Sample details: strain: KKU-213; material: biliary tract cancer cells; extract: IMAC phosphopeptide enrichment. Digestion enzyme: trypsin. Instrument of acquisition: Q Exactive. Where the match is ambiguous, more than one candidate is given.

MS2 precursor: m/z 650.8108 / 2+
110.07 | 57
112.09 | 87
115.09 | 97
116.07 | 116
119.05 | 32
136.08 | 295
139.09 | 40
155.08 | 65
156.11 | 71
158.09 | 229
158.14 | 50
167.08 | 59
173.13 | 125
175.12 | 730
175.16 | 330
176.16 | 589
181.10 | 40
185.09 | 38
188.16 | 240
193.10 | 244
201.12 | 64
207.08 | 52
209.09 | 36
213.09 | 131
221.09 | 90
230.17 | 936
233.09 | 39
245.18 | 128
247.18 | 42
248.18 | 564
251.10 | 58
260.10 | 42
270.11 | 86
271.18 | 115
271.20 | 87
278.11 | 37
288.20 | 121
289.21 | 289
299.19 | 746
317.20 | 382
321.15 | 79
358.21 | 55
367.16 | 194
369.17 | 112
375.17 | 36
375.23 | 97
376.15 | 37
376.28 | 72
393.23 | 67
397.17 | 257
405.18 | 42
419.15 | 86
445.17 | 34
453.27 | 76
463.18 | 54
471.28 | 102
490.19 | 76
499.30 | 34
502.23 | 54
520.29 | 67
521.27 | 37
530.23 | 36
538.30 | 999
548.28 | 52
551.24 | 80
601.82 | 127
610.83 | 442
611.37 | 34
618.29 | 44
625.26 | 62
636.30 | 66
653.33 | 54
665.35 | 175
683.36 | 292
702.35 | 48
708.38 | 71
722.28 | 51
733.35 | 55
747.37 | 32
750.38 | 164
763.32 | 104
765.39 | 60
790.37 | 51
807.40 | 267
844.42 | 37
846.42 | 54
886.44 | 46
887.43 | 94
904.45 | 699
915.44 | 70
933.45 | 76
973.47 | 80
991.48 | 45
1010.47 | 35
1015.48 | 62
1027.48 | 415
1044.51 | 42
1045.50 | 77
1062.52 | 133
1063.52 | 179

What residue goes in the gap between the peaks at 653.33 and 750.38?
The spacing comes out at 97.05. That corresponds to proline (P), residue mass 97.05.

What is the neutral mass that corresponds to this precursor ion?
Taking the proton mass 1.00728 off the m/z and then multiplying by 2 gives 1299.607 Da.

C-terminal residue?
R (arginine).

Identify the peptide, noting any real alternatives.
{"(tmt)-S(ph)PGPDYSLR": "99%"}

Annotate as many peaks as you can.
175.12 y1, 288.20 y2, 375.23 y3, 538.30 y4, 653.33 y5, 750.38 y6, 807.40 y7, 904.45 y8, 397.17 b1, 551.24 b3, 763.32 b5, 158.09 y1-NH3, 271.18 y2-NH3, 358.21 y3-NH3, 520.29 y4-H2O, 521.27 y4-NH3, 636.30 y5-NH3, 733.35 y6-NH3, 790.37 y7-NH3, 886.44 y8-H2O, 887.43 y8-NH3, 453.27 b3-H3PO4, 665.35 b5-H3PO4, 915.44 b7-H3PO4, 369.17 a1, 601.82 parent-H3PO4^2, 270.11 int GPD, 367.16 int PGPD, 376.15 int PDY, 463.18 int PDYS, 530.23 int PGPDY, 112.09 immonium R-NH3, 136.08 immonium Y, 230.17 tag ion

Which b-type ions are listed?
b1, b3 and b5.

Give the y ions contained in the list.
y1, y2, y3, y4, y5, y6, y7 and y8.

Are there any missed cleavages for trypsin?
No, none.

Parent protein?
Zinc finger protein Gfi-1 (GFI1, Q99684), residues 20 to 28.